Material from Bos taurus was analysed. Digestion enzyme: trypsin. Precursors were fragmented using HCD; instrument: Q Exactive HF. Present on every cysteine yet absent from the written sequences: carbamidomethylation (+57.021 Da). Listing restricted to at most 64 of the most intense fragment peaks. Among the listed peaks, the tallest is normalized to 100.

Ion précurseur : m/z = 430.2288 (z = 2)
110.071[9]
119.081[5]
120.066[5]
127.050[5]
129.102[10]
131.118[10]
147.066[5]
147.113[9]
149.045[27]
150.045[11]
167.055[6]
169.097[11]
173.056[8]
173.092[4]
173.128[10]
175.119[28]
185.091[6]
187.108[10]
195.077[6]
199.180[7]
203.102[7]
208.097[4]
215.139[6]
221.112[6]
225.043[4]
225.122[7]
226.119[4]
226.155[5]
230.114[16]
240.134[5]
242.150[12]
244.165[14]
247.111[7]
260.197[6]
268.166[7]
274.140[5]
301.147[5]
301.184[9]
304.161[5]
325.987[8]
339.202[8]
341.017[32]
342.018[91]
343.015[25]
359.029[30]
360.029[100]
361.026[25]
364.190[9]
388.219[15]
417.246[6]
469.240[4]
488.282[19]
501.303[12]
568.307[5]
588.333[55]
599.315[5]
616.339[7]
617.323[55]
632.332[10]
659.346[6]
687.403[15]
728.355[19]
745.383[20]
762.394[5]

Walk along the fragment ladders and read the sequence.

The precursor at m/z 430.2288 with charge 2+ has a neutral mass of 858.443 Da.

y series from the C-terminal end, starting value H2O + H+ (19.018):
y1 147.113: +128.095 = K
y2 244.165: +97.052 = P
y3 301.184: +57.019 = G
y4 388.219: +87.035 = S
y5 501.303: +113.084 = L/I
y6 588.333: +87.030 = S
y7 687.403: +99.070 = V
Mass difference, last y ion to MH+: 172.05 = possibly D + G

From these steps alone: [172.05 Da]VSLSGPK. L = Leu or Ile.

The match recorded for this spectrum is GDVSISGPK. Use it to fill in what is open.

GD weighs 172.048, for the gap of 172.05.
Calculated mass 858.445 Da; observed 858.443 Da.

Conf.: 0.99
Matched peaks: {"129.102": "y1-H2O+", "147.113": "y1+", "173.056": "b2+", "226.155": "y2-H2O+", "242.150": "y5-H2O++", "244.165": "y2+", "301.184": "y3+", "388.219": "y4+", "501.303": "y5+", "588.333": "y6+", "687.403": "y7+"}